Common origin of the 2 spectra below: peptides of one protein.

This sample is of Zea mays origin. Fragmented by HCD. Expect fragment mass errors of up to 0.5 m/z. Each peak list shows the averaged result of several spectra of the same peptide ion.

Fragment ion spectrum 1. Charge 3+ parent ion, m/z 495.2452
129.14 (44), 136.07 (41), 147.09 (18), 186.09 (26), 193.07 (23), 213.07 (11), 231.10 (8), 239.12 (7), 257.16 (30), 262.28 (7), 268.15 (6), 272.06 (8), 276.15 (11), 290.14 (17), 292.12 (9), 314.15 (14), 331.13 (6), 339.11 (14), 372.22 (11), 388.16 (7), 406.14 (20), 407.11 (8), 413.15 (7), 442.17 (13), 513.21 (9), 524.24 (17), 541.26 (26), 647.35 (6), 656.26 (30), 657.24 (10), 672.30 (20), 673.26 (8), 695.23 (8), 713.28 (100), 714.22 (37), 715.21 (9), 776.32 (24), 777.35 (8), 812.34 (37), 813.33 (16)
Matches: {"GKQQVMVGYSDSGK": 0.99}
Assigned peaks: 129.14 is y1-H2O, 136.07 is imm. Y, 147.09 is y1, 186.09 is b2, 314.15 is b3, 388.16 is y4-H2O, 406.14 is y4, 442.17 is b4, 524.24 is b5-NH3, 541.26 is b5, 656.26 is y6, 657.24 is y6 13C, 672.30 is b6, 673.26 is b6 13C, 695.23 is y7-H2O, 713.28 is y7, 714.22 is y7 13C, 812.34 is y8, 813.33 is y8 13C

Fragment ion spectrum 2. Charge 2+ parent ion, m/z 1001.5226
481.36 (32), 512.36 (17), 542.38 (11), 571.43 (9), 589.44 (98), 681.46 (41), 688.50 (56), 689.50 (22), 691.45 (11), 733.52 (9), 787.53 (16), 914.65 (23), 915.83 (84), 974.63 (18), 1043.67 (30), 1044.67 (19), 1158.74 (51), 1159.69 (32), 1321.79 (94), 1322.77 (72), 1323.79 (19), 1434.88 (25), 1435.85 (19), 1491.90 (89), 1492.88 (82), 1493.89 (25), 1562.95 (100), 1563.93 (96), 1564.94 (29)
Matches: {"GDPGIAGLYDELLVAEELK": 0.99}
Assigned peaks: 571.43 is y5-H2O, 589.44 is y5, 681.46 is b8, 688.50 is y6, 689.50 is y6 13C, 914.65 is y8, 915.83 is y17++, 1043.67 is y9, 1044.67 is y9 13C, 1158.74 is y10, 1159.69 is y10 13C, 1321.79 is y11, 1322.77 is y11 13C, 1434.88 is y12, 1435.85 is y12 13C, 1491.90 is y13, 1492.88 is y13 13C, 1562.95 is y14, 1563.93 is y14 13C

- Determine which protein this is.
  Phosphoenolpyruvate carboxylase 1 (PEP1, P04711).

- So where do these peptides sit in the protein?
  GKQQVMVGYSDSGK (593-606), GDPGIAGLYDELLVAEELK (836-854).

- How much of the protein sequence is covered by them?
  Coverage 3% (33/970 residues).